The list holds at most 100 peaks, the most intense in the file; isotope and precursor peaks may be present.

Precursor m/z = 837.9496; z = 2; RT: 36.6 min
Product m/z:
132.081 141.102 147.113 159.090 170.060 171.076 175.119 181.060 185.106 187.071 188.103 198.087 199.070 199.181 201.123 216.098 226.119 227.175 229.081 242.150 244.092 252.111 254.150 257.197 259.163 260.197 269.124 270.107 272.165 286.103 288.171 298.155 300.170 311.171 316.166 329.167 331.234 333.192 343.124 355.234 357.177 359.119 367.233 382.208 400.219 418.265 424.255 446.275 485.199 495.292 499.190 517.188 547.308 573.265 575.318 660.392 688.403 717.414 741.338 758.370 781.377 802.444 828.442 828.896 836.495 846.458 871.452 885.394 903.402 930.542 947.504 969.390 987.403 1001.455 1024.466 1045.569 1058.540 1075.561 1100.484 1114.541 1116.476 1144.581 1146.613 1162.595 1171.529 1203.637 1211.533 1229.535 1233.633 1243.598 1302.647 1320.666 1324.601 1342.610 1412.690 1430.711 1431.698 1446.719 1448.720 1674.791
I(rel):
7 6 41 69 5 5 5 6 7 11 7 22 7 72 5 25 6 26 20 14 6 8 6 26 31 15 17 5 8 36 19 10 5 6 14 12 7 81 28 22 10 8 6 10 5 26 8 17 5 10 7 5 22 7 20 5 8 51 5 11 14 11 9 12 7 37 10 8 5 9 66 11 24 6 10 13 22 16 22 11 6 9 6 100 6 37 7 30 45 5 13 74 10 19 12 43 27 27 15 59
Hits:
* LIQSASQTEGLESALK	almost certain
Modified residues: none
Formula: C71H123N19O27
Matched intensity: 45%
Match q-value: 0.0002
Precursor neutral mass: 1673.885 Da
Residues whose order the peaks leave open: none
Matched peaks:
y1	147.113
internal-EG	187.071
internal-QS-CO	188.103
internal-QS-H2O	198.087
a2	199.181
internal-QS	216.098
b2	227.175
internal-IQ	242.150
y2	260.197
y3	331.234
b3	355.234
internal-IQSA	400.219
y4	418.265
b4-H2O	424.255
b5-H2O	495.292
y5	547.308
y6	660.392
y7	717.414
y8-H2O	828.442
y8	846.458
y9	947.504
y10-NH3	1058.540
y10	1075.561
y11-H2O	1144.581
y11	1162.595
y12	1233.633
y13-H2O	1302.647
y13	1320.666
y14-H2O	1430.711
y14	1448.720

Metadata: Protonema extracts; anti-GFP (GFP-Trap) immunoprecipitation of Citrine-tagged AARE; SDS-PAGE band excision or on-bead trypsin digestion, C18 StageTips; nanoLC-MS/MS on Orbitrap Q Exactive Plus; Mascot and MaxQuant label-free quantification. Sample conditions: organism: Physcomitrella patens. Proteolytic enzyme: trypsin.